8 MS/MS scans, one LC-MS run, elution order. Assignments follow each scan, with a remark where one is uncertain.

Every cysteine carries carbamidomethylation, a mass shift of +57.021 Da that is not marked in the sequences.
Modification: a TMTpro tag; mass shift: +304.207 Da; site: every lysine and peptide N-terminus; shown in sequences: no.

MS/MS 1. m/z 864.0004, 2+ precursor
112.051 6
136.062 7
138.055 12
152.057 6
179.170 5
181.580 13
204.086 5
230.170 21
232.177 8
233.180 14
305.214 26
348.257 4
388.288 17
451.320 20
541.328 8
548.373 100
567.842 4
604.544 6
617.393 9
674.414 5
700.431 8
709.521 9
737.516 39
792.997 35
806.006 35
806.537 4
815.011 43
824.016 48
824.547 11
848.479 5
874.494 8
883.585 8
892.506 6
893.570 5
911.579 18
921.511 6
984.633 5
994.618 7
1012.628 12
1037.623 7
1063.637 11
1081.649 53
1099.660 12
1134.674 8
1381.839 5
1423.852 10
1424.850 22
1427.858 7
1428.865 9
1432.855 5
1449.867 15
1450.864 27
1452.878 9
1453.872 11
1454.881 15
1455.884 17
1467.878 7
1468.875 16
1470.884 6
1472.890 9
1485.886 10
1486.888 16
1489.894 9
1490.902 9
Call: KSSTS(ph)PK
Reliability: firm
Modifications: phosphorylation on S5 | Elemental formula: C54[13C]21H131N12[15N]6O24P | Bonds covered: 6 of 6 | Organism: Homo sapiens
Marked peaks:
305.214: intact tag
451.320: y1
541.328: b5-H3PO4++
548.373: y2
617.393: y3-H3PO4
709.521: a1
737.516: b1
806.537: b2-H2O
815.011: precursor-H3PO4++
824.547: b2
883.585: a3
892.506: y6-H3PO4
893.570: b3-H2O
911.579: b3
984.633: a4
994.618: b4-H2O
1012.628: b4
1081.649: b5-H3PO4

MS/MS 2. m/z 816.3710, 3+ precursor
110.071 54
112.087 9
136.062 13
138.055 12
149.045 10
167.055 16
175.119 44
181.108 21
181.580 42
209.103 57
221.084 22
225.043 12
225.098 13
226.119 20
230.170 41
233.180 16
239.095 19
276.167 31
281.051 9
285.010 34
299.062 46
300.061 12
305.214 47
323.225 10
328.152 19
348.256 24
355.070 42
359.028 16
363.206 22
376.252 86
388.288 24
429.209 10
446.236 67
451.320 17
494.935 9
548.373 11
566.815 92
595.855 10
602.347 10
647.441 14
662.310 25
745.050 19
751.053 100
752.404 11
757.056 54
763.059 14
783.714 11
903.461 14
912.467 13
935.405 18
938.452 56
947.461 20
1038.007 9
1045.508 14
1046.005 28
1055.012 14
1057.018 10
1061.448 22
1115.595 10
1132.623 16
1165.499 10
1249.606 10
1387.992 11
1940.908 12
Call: APESKS(ph)GS(ph)GSESEPSSR
Reliability: tentative
Close rivals: APES(ph)KSGS(ph)GSESEPSSR (tentative)
Organism: Homo sapiens
Marked peaks (top candidate):
112.087: immonium R-NH3
175.119: y1
305.214: intact tag
348.256: a1
376.252: b1
429.209: y4-NH3
446.236: y4
595.855: b6-H3PO4++
602.347: b3
662.310: y6
783.714: precursor-H3PO4+++
935.405: y9
1061.448: y11-H3PO4

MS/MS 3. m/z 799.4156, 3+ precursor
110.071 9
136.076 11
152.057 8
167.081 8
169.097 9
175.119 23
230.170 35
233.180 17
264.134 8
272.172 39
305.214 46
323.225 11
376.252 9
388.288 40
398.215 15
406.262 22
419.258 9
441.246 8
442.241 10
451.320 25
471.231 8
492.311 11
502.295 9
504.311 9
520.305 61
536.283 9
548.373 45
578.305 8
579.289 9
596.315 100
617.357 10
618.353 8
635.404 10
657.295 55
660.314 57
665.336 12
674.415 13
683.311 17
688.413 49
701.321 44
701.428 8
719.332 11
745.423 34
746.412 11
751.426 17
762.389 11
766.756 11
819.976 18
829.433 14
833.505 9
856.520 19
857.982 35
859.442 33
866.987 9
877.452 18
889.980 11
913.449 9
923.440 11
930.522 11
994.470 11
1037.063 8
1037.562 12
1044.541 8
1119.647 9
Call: TNPPTQKPPS(ph)PPM(ox)SGR
Reliability: good
Modifications: phosphorylation on S10 and oxidation on M13 | Elemental formula: C88[13C]14H169N24[15N]4O33PS | Bonds covered: 6 of 15 | Organism: Homo sapiens
Marked peaks:
175.119: y1
305.214: intact tag
406.262: b1
492.311: a2
502.295: b2-H2O
520.305: b2
596.315: y6-CH4SO
617.357: b3
660.314: y6
688.413: b7++
766.756: precursor-H3PO4+++
819.976: b10-H3PO4++
856.520: internal PPTQK
889.980: y14-H3PO4++
923.440: y9-H3PO4

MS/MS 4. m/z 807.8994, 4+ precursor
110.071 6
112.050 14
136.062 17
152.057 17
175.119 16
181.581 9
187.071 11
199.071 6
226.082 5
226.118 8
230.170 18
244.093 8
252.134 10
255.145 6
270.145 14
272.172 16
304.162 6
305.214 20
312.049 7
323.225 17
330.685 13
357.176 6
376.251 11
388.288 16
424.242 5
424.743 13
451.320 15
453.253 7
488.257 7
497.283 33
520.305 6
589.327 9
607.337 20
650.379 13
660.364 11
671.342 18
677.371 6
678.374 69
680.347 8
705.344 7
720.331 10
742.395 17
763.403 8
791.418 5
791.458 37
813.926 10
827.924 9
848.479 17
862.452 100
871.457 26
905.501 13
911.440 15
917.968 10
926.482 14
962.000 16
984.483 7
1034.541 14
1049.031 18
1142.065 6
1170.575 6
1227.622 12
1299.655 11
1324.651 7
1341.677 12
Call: ASGSALGGESSAQPTALPQGEHARS(ph)PQPR
Reliability: firm
Modifications: phosphorylation on S25 | Elemental formula: C125[13C]7H216N41[15N]2O49P | Bonds covered: 13 of 28 | Organism: Homo sapiens
Marked peaks:
110.071: immonium H
175.119: y1
187.071: internal GE
226.082: internal GGE-H2O
226.118: internal QP
244.093: internal GGE
252.134: internal PTA-H2O
255.145: y2-NH3
270.145: internal PTA
272.172: y2
305.214: intact tag
357.176: internal LGGE
376.251: b1
497.283: y4
520.305: b3
589.327: b4-H2O
607.337: b4
650.379: a5
660.364: b5-H2O
671.342: y12-H3PO4++
678.374: b5
720.331: y12++
763.403: y14-H3PO4++
791.458: b6
813.926: y15-H3PO4++
848.479: b7
862.452: y16-H3PO4++
905.501: b8
911.440: y16++
926.482: y17-H3PO4++
962.000: y18-H3PO4++
1034.541: b9
1049.031: y20-H3PO4++
1142.065: y22-H3PO4++
1170.575: y23-H3PO4++
1341.677: y12-H3PO4

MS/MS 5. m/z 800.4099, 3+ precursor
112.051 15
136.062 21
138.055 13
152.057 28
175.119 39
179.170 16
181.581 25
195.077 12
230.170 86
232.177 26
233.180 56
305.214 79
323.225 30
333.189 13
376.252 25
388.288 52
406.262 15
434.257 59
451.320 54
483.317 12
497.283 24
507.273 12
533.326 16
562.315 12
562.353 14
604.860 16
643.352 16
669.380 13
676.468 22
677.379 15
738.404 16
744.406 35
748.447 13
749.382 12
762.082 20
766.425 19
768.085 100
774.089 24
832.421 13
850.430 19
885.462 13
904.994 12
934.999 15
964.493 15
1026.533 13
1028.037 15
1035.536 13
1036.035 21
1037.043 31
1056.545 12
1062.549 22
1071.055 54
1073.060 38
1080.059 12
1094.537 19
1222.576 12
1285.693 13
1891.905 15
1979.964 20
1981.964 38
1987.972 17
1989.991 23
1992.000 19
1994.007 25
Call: EVKNEES(ph)EKEDA
Reliability: good
Modifications: phosphorylation on S7 | Elemental formula: C80[13C]21H167N18[15N]6O39P | Bonds covered: 6 of 11 | Organism: Homo sapiens
Marked peaks:
305.214: intact tag
406.262: a1
434.257: b1
483.317: b3++
533.326: b2
604.860: b5++
669.380: b6++
766.425: y4
964.493: y6-H3PO4
1222.576: y8-H3PO4

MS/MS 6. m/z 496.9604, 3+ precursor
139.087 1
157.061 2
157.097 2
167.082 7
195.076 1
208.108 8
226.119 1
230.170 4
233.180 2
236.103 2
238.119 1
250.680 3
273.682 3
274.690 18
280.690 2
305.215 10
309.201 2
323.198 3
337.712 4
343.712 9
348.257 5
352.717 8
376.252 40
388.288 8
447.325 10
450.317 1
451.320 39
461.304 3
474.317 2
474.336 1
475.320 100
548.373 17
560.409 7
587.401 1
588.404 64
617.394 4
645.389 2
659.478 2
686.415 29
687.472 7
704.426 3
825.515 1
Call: AVIVSS(ph)PK
Reliability: good
Modifications: phosphorylation on S6 | Elemental formula: C52[13C]14H116N11[15N]4O20P | Bonds covered: 6 of 7 | Organism: Homo sapiens
Marked peaks:
274.690: y2++
305.215: intact tag
309.201: y3-H3PO4++
348.257: a1
352.717: y4-H3PO4++
376.252: b1
447.325: a2
451.320: y1
475.320: b2
548.373: y2
560.409: a3
588.404: b3
617.394: y3-H3PO4
659.478: a4
687.472: b4
704.426: y4-H3PO4

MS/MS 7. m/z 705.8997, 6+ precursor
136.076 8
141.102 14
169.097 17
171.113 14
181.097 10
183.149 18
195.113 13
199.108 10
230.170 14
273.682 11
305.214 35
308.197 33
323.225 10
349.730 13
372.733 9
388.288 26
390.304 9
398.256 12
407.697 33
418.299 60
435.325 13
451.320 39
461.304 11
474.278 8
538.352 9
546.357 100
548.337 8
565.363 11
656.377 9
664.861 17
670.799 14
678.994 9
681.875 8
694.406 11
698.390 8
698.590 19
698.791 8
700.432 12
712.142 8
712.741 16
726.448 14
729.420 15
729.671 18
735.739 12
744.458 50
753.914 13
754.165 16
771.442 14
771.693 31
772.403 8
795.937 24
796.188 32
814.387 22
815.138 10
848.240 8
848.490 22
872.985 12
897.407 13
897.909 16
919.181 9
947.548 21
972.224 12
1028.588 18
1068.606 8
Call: LQPTPPIPAPAPKPAAPPRPLDRES(ph)PGVENK
Reliability: tentative
Marked peaks:
305.214: intact tag
308.197: internal PPI
390.304: a1
418.299: b1
451.320: y1
474.278: y6++
546.357: b2
548.337: y2-NH3
565.363: y2
694.406: y3
726.448: b4-H2O
744.458: b4
947.548: y6

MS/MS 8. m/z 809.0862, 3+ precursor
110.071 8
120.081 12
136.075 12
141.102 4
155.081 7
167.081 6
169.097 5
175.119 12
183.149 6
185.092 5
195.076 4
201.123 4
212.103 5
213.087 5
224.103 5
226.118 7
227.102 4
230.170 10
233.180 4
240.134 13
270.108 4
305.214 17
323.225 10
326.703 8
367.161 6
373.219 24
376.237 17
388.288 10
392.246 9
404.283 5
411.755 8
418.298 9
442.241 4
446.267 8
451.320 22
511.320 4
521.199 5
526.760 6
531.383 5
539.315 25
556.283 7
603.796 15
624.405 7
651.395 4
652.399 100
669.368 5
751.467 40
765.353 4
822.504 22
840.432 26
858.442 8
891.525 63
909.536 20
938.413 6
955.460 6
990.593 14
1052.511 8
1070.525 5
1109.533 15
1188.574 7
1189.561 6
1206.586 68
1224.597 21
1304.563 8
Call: SFLVASVLPGPDGNINS(ph)PTR
Reliability: firm
Modifications: phosphorylation on S17 | Elemental formula: C98[13C]7H171N26[15N]2O35P | Bonds covered: 10 of 19 | Organism: Homo sapiens
Marked peaks:
120.081: immonium F
155.081: internal PG
175.119: y1
185.092: internal PD-CO
213.087: internal PD
270.108: internal GPD
305.214: intact tag
367.161: internal PGPD
373.219: y3
392.246: b1
442.241: y4-H3PO4
511.320: a2
526.760: y10-H3PO4++
539.315: b2
556.283: y5-H3PO4
603.796: y12-H3PO4++
624.405: a3
652.399: b3
669.368: y6-H3PO4
751.467: b4
822.504: b5
840.432: y8-H3PO4
891.525: b6-H2O
909.536: b6
938.413: y8
955.460: y9-H3PO4
990.593: b7-H2O
1052.511: y10-H3PO4
1109.533: y11-H3PO4
1206.586: y12-H3PO4
1304.563: y12

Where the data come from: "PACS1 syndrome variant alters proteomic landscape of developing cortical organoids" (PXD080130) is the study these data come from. The material is from Homo sapiens. Sample details: material: cortical organoids. Enzyme used for proteolysis: trypsin. Data were collected with HCD fragmentation on Orbitrap Fusion Lumos.